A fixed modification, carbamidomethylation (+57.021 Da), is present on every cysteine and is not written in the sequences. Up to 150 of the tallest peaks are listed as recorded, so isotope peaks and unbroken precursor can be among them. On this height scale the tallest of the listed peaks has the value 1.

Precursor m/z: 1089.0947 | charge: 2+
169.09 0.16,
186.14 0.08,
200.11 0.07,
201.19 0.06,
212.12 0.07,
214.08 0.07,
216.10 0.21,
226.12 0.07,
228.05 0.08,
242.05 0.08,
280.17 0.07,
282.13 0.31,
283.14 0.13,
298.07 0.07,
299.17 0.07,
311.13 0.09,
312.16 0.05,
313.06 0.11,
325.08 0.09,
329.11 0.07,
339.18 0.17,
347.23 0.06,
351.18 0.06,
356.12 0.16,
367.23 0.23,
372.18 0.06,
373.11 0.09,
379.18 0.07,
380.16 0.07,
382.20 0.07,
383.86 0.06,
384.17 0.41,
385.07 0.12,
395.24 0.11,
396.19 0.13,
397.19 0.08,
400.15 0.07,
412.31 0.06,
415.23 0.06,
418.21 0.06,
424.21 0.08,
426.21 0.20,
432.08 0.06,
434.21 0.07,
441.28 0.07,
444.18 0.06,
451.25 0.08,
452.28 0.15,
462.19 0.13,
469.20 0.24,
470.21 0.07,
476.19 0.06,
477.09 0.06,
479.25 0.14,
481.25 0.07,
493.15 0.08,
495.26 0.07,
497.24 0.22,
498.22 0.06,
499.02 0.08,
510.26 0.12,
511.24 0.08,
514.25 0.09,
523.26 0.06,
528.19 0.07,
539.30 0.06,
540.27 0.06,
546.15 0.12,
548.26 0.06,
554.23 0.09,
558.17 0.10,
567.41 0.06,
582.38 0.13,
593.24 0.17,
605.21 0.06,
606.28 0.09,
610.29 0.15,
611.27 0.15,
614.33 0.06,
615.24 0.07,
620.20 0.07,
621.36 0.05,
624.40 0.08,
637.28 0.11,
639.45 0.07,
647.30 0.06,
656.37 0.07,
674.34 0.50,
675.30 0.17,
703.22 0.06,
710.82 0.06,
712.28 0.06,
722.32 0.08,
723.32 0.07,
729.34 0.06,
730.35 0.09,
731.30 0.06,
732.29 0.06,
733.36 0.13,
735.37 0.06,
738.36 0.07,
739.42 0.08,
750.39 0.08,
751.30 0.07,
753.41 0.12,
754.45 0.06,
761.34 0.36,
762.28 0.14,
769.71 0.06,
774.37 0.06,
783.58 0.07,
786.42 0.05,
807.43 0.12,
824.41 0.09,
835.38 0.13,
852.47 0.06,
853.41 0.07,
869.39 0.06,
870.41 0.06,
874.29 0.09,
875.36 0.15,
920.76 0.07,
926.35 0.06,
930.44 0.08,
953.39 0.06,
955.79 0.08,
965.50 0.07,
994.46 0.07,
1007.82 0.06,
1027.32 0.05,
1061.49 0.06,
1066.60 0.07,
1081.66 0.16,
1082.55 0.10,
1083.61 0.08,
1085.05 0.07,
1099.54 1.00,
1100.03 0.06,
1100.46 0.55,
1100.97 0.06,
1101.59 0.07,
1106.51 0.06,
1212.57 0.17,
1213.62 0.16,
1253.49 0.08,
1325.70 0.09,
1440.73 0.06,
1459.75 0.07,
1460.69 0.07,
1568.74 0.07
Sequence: TNPAIIQNLLPQLSPTEAEK
Estimated confidence: 0.99
Modifications: none | Calculated monoisotopic mass: 2176.1739 Da | Precursor error: +0.4 ppm | Explained intensity: 37% | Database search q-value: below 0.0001 | Order taken from the database: T1-N2, P11-Q12, P15-T16, A18-K20
Peak labels:
mz,ion
1099.54,y10
674.34,y6
384.17,b4
761.34,y7
469.20,a5
367.23,b4-NH3
497.24,b5
216.10,b2
1212.57,y11
675.30,y6 M+1
593.24,b6-NH3
356.12,a4
1213.62,y11 M+1
610.29,b6
762.28,y7 M+1
479.25,b5-H2O
582.38,a6
835.38,b8-NH3
385.07,b4 M+1
313.06,b3
824.41,a8
874.29,y8
1325.70,y12
965.50,b9
656.37,y6-H2O
329.11,y3-H2O
738.36,b7
852.47,b8
476.19,y4
347.23,y3
1061.49,b10-NH3
498.22,b5 M+1

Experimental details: In terms of species, the sample is from Trichodesmium erythraeum IMS101. Experimental condition: strain: IMS101. Cleavage enzyme: trypsin. The peptides were measured on Orbitrap Fusion. Fragments were measured at unit resolution, so match them within 0.5 m/z.